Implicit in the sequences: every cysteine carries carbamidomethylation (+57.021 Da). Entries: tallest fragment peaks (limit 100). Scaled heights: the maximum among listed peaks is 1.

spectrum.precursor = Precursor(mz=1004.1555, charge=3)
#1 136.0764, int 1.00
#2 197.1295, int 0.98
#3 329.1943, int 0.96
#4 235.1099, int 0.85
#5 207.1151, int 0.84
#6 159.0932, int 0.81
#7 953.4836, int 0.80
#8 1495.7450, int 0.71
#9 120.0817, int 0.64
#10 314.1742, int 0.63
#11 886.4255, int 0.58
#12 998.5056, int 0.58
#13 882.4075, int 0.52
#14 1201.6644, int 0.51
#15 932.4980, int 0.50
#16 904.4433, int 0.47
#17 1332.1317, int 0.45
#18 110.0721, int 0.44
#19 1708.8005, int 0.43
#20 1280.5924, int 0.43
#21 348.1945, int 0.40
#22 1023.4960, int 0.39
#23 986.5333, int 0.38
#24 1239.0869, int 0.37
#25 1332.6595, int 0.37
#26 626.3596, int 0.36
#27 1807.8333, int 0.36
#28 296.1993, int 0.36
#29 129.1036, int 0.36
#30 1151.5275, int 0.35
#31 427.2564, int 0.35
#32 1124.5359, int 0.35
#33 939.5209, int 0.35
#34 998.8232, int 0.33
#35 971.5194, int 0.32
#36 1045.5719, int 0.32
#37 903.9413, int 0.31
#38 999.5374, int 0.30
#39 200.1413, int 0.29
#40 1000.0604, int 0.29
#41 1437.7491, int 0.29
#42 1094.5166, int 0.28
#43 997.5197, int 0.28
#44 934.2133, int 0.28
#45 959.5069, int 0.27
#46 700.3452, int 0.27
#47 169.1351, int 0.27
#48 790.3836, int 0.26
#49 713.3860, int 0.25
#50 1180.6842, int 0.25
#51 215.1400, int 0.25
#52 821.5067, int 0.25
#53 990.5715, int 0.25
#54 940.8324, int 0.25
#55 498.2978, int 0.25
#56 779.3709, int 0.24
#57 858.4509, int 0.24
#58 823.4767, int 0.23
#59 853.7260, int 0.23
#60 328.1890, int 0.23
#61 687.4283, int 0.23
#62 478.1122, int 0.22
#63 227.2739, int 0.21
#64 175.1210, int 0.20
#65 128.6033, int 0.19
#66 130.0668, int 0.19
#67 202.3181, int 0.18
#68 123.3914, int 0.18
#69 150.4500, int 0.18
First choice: AYLWDN(+0.98)NQVVVQWLEQHWQAGDGPR
Confidence in the match: 0.25
Next best: AYLWDNNQVVVQ(+0.98)WLEQHWQAGDGPR (0.25); AYLWDNN(+0.98)QVVVQWLEQHWQAGDGPR (0.20); AYLWDNNQ(+0.98)VVVQWLEQHWQAGDGPR (0.20)
Source protein: Acetyl-CoA carboxylase 2 (ACACB, O00763)
Protein's organism: Homo sapiens
Explained peaks for the first candidate: 175.12 [y1], 329.19 [y3], 700.35 [y7], 886.43 [y8], 1023.50 [y9], 1151.53 [y10], 1280.59 [y11], 790.38 [y13 2+], 903.94 [y15 2+], 953.48 [y16 2+], 1239.09 [y21 2+], 1332.13 [y22 2+], 235.11 [b2], 348.19 [b3], 207.12 [a2], 110.07 [immonium H], 136.08 [immonium Y], 159.09 [immonium W], 904.44 [y15 2+ isotope]

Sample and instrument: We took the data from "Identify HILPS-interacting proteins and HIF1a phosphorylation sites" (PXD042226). The sample comes from Homo sapiens. Recorded for this sample: material: RNA pull-down eluate; treatment: bait: biotinylated antisense HILPS RNA (control). The enzyme used for digestion was trypsin. The instrument was Q Exactive, and the fragmentation method was HCD.